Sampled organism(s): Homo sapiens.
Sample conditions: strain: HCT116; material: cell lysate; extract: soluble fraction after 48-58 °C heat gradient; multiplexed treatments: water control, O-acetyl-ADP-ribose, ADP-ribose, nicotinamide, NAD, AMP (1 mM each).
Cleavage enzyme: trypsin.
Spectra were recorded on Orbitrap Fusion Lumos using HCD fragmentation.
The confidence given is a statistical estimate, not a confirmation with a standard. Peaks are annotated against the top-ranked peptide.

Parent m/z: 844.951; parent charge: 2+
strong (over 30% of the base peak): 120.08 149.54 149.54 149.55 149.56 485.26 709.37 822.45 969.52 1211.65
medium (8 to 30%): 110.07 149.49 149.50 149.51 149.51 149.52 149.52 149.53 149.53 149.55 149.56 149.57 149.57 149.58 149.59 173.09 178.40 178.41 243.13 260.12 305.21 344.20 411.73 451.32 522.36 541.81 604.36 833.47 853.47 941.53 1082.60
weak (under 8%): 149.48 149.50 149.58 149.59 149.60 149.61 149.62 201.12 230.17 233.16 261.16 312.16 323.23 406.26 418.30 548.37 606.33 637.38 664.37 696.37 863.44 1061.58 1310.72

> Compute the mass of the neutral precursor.
The calculation (m/z − 1.00728) × 2 returns 1687.887 Da.

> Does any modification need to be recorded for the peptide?
Yes; a TMTpro tag on the N-terminus.

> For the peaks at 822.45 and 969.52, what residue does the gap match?
Delta = 147.07; match: phenylalanine (F) (residue mass 147.07).

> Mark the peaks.
406.26 [b1 +[TMTpro]-T]; 709.37 [b4 +TSD]; 822.45 [b5 +L]; 969.52 [b6 +F]; 1082.60 [b7 +L]; 1211.65 [b8 +E]; 1310.72 [b9 +V]; 173.09 [y2-18]; 260.12 [y3-18]; 941.53 [a6]; 120.08 [F immonium]; 305.21 [whole tag]

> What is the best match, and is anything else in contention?
#1 [TMTpro]-TTSDLFLEVTSAT 99%

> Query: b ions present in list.
b1, b4, b5, b6, b7, b8 and b9.

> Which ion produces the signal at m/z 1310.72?
m/z 1310.72 corresponds to b9, i.e. the first 9 residues (TTSDLFLEV), charge 1+.